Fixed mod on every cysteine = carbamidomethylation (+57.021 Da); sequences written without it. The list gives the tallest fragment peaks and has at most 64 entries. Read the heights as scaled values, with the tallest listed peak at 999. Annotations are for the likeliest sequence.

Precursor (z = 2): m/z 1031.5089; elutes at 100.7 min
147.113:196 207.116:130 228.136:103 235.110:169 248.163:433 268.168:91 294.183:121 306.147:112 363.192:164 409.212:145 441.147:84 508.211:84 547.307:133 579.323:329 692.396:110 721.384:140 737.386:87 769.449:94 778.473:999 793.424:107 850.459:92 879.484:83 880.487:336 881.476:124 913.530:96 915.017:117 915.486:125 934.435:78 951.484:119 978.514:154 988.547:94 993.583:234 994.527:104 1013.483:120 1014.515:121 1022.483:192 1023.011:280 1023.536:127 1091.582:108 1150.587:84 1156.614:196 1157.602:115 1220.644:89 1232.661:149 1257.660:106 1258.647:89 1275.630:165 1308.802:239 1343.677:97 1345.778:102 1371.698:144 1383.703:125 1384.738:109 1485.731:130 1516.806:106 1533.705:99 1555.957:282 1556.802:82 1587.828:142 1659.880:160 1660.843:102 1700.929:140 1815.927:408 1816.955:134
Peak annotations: 147.113 [y1] | 294.183 [y2] | 409.212 [y3] | 579.323 [y5] | 692.396 [y6] | 880.487 [y8] | 1022.483 [parent-H2O 2+] | 1156.614 [y10] | 1257.660 [y11] | 1371.698 [y12] | 1485.731 [y13]
Proposed sequence: AEDNFNNTYISTIGIDFK
ID confidence: 0.99
Calculated monoisotopic mass: 2060.9691 Da
Precursor mass error: +16.6 ppm
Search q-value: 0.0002
Source protein: Ras-related protein Rab-13 (RAB13, P51153)
Location: 29-46
Measured neutral mass: 2061.003 Da
Termini: one end was not made by the enzyme

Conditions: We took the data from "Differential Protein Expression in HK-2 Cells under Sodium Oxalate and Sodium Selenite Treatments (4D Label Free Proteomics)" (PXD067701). The sample derives from Homo sapiens. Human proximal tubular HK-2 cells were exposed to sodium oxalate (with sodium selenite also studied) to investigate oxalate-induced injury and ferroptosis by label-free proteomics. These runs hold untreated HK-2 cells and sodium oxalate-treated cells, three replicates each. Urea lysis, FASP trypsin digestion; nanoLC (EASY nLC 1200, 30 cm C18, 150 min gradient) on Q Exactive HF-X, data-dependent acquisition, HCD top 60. Experimental condition: strain: HK-2; material: cells. The digestion used trypsin. Note that fragmentation was by HCD.